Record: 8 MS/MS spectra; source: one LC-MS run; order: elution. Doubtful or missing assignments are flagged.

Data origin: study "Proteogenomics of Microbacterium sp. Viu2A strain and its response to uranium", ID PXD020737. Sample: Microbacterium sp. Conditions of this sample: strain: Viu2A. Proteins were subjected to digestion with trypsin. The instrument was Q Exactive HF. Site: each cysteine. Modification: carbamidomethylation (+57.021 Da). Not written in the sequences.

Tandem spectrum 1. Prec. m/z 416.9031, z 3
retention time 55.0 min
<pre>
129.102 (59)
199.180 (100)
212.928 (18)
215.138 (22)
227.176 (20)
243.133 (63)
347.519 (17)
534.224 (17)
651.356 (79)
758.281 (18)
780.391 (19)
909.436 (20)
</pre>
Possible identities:
#1 ILLEEPLHER, 0.90
Chemical formula: C56H93N15O17; Neutral mass: 1247.687 Da
Peak assignments:
- 651.36: y5
- 780.39: y6
- 909.44: y7
- 227.18: b2
- 199.18: a2
- 215.14: int LE-CO
- 243.13: int LE

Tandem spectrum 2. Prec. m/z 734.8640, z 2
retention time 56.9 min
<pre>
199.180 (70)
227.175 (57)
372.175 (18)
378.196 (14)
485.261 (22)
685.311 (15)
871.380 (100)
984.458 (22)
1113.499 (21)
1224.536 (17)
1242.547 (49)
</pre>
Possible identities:
#1 ILEEIGESGYGSSK, 0.90
Chemical formula: C63H101N15O25; Neutral mass: 1467.713 Da
Peak assignments:
- 378.20: y4
- 685.31: y7
- 871.38: y9
- 984.46: y10
- 1113.50: y11
- 1242.55: y12
- 227.18: b2
- 485.26: b4
- 1224.54: y12-H2O
- 199.18: a2
- 372.18: int LEE

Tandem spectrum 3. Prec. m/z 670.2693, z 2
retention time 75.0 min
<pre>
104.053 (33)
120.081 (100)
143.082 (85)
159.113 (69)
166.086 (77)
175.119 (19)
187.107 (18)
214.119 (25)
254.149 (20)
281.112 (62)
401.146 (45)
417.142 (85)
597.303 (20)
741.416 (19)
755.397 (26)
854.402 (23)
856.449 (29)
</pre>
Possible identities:
#1 AAAPM[Oxidation]GDPSGGMDF, 0.65
#2 AAAPMGDPSGGM[Oxidation]DF, 0.25
Neutral mass: 1338.524 Da
Peak assignments (first sequence):
- 166.09: y1
- 281.11: y2
- 143.08: b2
- 214.12: b3
- 417.14: int PM[Oxidation]GD
- 104.05: imm. M
- 120.08: imm. F

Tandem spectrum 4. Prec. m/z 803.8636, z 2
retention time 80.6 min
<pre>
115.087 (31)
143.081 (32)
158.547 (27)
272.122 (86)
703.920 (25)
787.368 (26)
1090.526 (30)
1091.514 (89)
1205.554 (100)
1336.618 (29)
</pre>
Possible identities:
#1 AAEMGGPADDLEAFGR, 0.60
Neutral mass: 1605.713 Da
Peak assignments:
- 1090.53: y10
- 143.08: b2
- 272.12: b3
- 115.09: a2

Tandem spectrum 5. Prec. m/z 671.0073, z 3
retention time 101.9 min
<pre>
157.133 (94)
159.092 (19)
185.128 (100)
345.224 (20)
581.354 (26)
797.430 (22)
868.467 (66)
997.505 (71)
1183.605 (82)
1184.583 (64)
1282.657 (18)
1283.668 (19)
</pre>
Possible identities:
#1 IAIGGMGEVWEATDHVIGR, 0.90
Chemical formula: C88H139N25O27S; Neutral mass: 2010.000 Da
Peak assignments:
- 345.22: y3
- 581.35: y5
- 797.43: y7
- 868.47: y8
- 997.51: y9
- 1183.61: y10
- 1282.66: y11
- 185.13: b2
- 157.13: a2
- 159.09: imm. W
- 1283.67: y11 M+1

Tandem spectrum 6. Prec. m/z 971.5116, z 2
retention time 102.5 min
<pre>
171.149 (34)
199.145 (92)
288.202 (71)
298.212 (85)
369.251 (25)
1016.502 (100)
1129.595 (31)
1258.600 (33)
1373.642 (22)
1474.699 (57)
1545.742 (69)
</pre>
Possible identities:
#1 VVVVATDELGNVDLDDLR, 0.90
Chemical formula: C83H140N22O31; Neutral mass: 1941.009 Da
Peak assignments:
- 288.20: y2
- 1016.50: y9
- 1129.60: y10
- 1373.64: y12
- 1474.70: y13
- 1545.74: y14
- 199.15: b2
- 298.21: b3
- 171.15: a2
- 369.25: int VVVA

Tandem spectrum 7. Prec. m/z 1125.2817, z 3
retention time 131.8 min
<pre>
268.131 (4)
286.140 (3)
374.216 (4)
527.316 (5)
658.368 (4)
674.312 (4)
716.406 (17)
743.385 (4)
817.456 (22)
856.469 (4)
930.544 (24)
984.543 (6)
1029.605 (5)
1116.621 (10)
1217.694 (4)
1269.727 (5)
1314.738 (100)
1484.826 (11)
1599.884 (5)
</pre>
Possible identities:
#1 VAGTSEFVTAIQLDTKLDGIPTSVLTGALTQAR, 0.90
Chemical formula: C148H249N39O50; Neutral mass: 3372.823 Da
Peak assignments:
- 374.22: y3
- 716.41: y7
- 817.46: y8
- 930.54: y9
- 1029.61: y10
- 1116.62: y11
- 1217.69: y12
- 1314.74: y13
- 1484.83: y15
- 1599.88: y16
- 674.31: b7-H2O
- 286.14: int LDG

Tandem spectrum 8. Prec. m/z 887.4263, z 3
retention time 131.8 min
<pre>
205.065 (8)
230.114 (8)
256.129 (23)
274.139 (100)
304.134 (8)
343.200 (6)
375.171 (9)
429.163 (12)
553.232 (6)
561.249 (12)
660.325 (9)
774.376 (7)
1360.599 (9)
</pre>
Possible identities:
#1 GM[Oxidation]VAWVNGTPTDDVLTQIQTGWPAS, 0.90
Chemical formula: C117H178N30O39S; Neutral mass: 2659.257 Da
Peak assignments:
- 274.14: y3
- 205.07: b2
- 304.13: b3
- 375.17: b4
- 561.25: b5
- 660.33: b6
- 774.38: b7
- 1360.60: b13
- 256.13: y3-H2O
- 230.11: int TQ
- 343.20: int LTQ
- 429.16: int PTDD